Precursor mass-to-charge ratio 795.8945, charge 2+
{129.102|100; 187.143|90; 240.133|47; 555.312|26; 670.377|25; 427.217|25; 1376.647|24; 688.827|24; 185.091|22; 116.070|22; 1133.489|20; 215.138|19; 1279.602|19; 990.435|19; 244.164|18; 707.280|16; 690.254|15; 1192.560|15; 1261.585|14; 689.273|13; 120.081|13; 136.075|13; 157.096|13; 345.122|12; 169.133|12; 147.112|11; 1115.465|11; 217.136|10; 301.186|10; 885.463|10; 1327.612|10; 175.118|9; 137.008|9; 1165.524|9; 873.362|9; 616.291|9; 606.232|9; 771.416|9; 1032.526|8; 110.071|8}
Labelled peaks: y1+ (116.070); y2+ (244.164); y6+ (670.377); y7+ (771.416); y8+ (885.463); y9+ (1032.526); y11+ (1192.560); y12+ (1279.602); y13+ (1376.647); y13++ (688.827); b2+ (215.138); y5-H2O+ (555.312); y12-H2O+ (1261.585); a2+ (187.143); PS-CO internal (157.096); PS internal (185.091); PSGC internal (345.122); PSIE internal (427.217); PSGCFN internal (606.232); immonium F (120.081)
Plausible peptides:
* TLPSGCFNTPSIEKP (0.99)
Calculated monoisotopic mass: 1589.7759 Da; Precursor error: -0.9 ppm; Bond coverage: 9 of 14; Order not fixed by the main ion series: T1-L2, G5-C6, P10-E13

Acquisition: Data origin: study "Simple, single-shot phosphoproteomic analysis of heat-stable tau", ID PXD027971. The study's record names Macaca mulatta and Rattus norvegicus. Sample details: material: dorsolateral prefrontal cortex; time: 25.3 years of age; age group: aged; extract: heat-stable fraction, total lysate (unenriched). Protease used: trypsin. The peptides were measured on Q Exactive.